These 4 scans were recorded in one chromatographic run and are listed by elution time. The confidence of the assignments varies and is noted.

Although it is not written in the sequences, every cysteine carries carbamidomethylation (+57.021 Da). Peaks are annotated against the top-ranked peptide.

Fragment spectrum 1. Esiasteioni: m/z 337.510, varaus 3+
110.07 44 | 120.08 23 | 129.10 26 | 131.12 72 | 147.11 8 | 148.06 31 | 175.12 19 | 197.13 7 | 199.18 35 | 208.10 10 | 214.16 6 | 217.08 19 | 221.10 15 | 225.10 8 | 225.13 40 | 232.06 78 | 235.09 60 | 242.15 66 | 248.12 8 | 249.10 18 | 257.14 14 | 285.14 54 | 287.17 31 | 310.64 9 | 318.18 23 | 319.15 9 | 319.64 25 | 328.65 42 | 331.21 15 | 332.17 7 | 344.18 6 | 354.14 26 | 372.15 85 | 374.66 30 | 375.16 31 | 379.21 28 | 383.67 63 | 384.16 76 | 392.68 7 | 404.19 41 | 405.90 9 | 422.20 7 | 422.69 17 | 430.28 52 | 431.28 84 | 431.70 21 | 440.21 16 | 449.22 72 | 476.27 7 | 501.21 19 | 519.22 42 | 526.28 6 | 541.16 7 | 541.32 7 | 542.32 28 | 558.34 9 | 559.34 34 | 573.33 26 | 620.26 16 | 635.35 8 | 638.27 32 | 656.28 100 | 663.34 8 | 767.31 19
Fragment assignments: 110.07 is H immonium; 120.08 is F immonium; 148.06 is y1; 199.18 is a2; 214.16 is LQ-CO internal; 217.08 is y2-H2O; 225.10 is HS internal; 235.09 is y2; 242.15 is LQ internal; 257.14 is HF-CO internal; 285.14 is HF internal; 319.64 is y5-H2O++; 328.65 is y5++; 354.14 is y3-H2O; 372.15 is y3; 379.21 is LQH internal; 383.67 is y6-H2O++; 384.16 is y6-NH3++; 392.68 is y6++; 422.20 is HFH internal; 440.21 is y7-H2O++; 449.22 is y7++; 501.21 is y4-H2O; 519.22 is y4; 526.28 is LQHF internal; 638.27 is y5-H2O; 656.28 is y5; 767.31 is y6-NH3
Candidate: ILQHFHSE (secure)
Mods: none | From protein: Glutamine amidotransferase-like class 1 domain-containing protein 1 (GATD1, Q8NB37) | Protein positions: 110-117 | Measured neutral mass: 1009.508 Da

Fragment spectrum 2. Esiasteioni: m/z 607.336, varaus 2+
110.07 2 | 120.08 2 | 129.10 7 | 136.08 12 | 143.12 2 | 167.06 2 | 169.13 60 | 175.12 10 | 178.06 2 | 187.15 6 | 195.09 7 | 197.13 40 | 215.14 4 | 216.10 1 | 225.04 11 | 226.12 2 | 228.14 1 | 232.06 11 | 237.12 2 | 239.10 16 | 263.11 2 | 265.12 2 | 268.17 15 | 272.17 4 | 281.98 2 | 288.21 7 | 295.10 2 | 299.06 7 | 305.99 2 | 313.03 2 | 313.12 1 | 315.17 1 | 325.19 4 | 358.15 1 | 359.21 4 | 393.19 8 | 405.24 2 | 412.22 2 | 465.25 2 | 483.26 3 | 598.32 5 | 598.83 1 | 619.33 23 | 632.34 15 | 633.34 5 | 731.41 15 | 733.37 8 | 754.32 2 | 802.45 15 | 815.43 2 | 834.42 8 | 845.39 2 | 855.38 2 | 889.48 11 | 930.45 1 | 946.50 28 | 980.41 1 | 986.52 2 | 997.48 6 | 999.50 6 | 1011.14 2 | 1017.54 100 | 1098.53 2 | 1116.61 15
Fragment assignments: 169.13 is a2; 175.12 is y1; 197.13 is b2; 216.10 is SQ internal; 228.14 is VAG internal; 268.17 is b3; 288.21 is y2; 315.17 is VSQ internal; 325.19 is b4; 412.22 is b5; 465.25 is b6-H2O; 483.26 is b6; 632.34 is y5; 731.41 is y6; 802.45 is y7; 889.48 is y8; 946.50 is y9; 1017.54 is y10; 1116.61 is y11
Candidate: PVAGSAVSQELR (secure)
Mods: none | From protein: Telomerase Cajal body protein 1 (WRAP53, Q9BUR4) | Protein positions: 57-68 | Measured neutral mass: 1212.657 Da

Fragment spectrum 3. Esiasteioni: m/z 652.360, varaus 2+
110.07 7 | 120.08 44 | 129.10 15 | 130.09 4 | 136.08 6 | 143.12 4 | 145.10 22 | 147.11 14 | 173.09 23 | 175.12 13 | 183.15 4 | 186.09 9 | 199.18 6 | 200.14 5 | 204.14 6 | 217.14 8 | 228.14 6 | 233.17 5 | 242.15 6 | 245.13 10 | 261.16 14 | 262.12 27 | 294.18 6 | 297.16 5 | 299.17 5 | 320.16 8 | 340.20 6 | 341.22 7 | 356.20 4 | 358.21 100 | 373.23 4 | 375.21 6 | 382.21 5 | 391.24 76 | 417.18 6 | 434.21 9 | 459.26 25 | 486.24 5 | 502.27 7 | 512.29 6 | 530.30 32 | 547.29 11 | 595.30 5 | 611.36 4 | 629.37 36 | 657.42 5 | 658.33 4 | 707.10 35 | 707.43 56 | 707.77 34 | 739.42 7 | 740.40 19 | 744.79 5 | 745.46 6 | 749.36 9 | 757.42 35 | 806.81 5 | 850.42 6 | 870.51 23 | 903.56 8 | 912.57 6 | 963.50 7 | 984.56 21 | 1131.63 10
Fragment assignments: 120.08 is F immonium; 129.10 is y1-H2O; 130.09 is y1-NH3; 145.10 is a2; 147.11 is y1; 173.09 is b2; 200.14 is NL-CO internal; 204.14 is y2; 228.14 is NL internal; 242.15 is LQ internal; 261.16 is y3; 262.12 is FN internal; 299.17 is QVA internal; 320.16 is b3; 340.20 is y4-H2O; 341.22 is LQV internal; 356.20 is NLQ internal; 358.21 is y4; 375.21 is FNL internal; 417.18 is b4-NH3; 434.21 is b4; 459.26 is y5; 530.30 is y6; 547.29 is b5; 611.36 is y7-H2O; 629.37 is y7; 658.33 is b6-NH3; 739.42 is y8-H2O; 740.40 is y8-NH3; 757.42 is y8; 870.51 is y9; 984.56 is y10; 1131.63 is y11
Candidate: TAFNLQVATPGGK (secure)
Mods: none | From protein: Glutamine amidotransferase-like class 1 domain-containing protein 1 (GATD1, Q8NB37) | Protein positions: 37-49 | Measured neutral mass: 1302.705 Da

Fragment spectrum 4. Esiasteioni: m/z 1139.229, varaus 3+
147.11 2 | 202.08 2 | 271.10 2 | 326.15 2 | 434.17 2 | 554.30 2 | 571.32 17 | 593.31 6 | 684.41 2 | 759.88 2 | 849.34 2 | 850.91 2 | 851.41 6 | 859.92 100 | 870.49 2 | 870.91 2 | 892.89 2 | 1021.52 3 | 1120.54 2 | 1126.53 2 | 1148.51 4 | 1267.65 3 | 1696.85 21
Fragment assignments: 147.11 is y1; 326.15 is PNN internal; 554.30 is y5-NH3; 571.32 is y5; 684.41 is y6; 870.49 is y7; 1696.85 is y14
Candidate: SMKEVDEQMLAIQ(+0.98)SKNSSYFVEWIPNNVK (outside chance); SMKEVDEQ(+0.98)MLAIQSKNSSYFVEWIPNNVK (outside chance); SMKEVDEQMLAIQSKN(+0.98)SSYFVEWIPNNVK (outside chance); SMKEVDEQMLAIQSKNSSYFVEWIPNNVK via the M+1 peak (outside chance)
Measured neutral mass: 3414.665 Da

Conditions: Sample from Homo sapiens. Fragmentation technique: HCD.